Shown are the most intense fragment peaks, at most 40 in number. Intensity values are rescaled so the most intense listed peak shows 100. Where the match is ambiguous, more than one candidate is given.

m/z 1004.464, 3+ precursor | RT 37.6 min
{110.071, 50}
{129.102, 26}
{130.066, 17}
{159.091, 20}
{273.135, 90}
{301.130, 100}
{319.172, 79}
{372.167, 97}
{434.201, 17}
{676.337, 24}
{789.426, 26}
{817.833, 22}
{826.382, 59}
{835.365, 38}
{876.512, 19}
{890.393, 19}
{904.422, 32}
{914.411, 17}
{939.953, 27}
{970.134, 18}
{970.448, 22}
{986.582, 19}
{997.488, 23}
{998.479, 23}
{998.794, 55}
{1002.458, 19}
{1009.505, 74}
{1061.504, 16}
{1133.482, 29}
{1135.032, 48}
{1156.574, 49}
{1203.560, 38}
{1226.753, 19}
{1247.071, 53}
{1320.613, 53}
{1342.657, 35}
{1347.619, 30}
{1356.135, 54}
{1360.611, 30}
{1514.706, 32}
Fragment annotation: b2 = 301.130 | b3 = 372.167 | a2 = 273.135 | y3 = 319.172 | y9 = 1009.505 | y14++ = 826.382 | precursor-NH3+++ = 998.794 | y23++ = 1356.135 | y21++ = 1247.071 | y22++ = 1320.613 | immonium H = 110.071 | y10 = 1156.574 | y19++ = 1135.032 | y20++ = 1203.560 | b14++ = 835.365 | y11 = 1342.657 | y23+++ = 904.422 | y13 = 1514.706 | b11 = 1360.611 | y23-NH3++ = 1347.619 | b9 = 1133.482 | y16++ = 939.953 | y7 = 789.426 | y6 = 676.337 | immonium W = 159.091 | b7 = 890.393 | y4 = 434.201 | y18++ = 1061.504
Peptide call: NWAFSHFQDVQHGDWFGYLNKDGSR, 99%
PTMs: none
Formula: C138H183N39O39
Calculated monoisotopic mass: 3010.3535 Da
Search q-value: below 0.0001
Species: Akkermansia muciniphila
Observed mass: 3010.370 Da
Residues whose order the peaks leave open: N1-W2, Q8-D9, V10-Q11, G13-D14, G17-Y18, N20-K21, G23-R25

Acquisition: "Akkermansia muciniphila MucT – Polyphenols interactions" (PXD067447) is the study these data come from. The sample under study is from Akkermansia muciniphila ATCC BAA-835. Cell pellets lysed by sonication in Tris buffer, proteins reduced, alkylated and trypsin digested; peptides analysed by nanoLC-MS/MS on an nLC1000 with an Orbitrap Exploris 480. Conditions of this sample: strain: MucT (ATCC BAA-835); material: cells; medium: basal medium; treatment: vehicle control; time: 12 h. enzyme=trypsin. Spectra were recorded on Orbitrap Exploris 480 using HCD fragmentation.